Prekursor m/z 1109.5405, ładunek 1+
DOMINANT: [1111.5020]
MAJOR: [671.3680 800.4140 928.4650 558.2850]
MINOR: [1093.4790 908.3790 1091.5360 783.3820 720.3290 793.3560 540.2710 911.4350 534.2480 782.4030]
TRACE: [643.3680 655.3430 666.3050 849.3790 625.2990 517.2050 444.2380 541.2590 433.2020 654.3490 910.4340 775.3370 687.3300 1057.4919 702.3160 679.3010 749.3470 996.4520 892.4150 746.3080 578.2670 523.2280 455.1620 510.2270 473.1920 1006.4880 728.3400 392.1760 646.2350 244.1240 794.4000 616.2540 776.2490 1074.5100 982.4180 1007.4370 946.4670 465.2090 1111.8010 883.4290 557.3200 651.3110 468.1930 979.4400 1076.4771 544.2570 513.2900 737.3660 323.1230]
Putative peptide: LSDKNIEQY (prob. 0.99)
Calculated monoisotopic mass: 1108.5401 Da | Precursor mass error: -6.2 ppm | Backbone bonds with an ion: 7 of 8 | Protein match: UAP56-interacting factor (FYTTD1, Q96QD9) | Protein's organism: Homo sapiens
Matched peaks: 244.1240: int(DK); 444.2380: b4; 534.2480: y4-H2O; 540.2710: b5-H2O; 541.2590: b5-NH3; 558.2850: b5; 643.3680: a6; 654.3490: b6-NH3; 666.3050: y5; 671.3680: b6; 782.4030: b7-H2O; 783.3820: b7-NH3; 794.4000: y6; 800.4140: b7; 911.4350: b8-NH3; 928.4650: b8; 979.4400: y8-NH3; 996.4520: y8; 1091.5360: precursor-H2O

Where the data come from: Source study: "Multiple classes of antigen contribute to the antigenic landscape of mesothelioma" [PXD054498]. The sample was sourced from Homo sapiens. Sample conditions: material: pleural effusion cells; clinical group: epithelioid malignant pleural mesothelioma; extract: HLA class I peptides (W6/32 immunoprecipitation). No protease was used to prepare these peptides. Mass spectrometer used: Bruker Daltonics timsTOF series.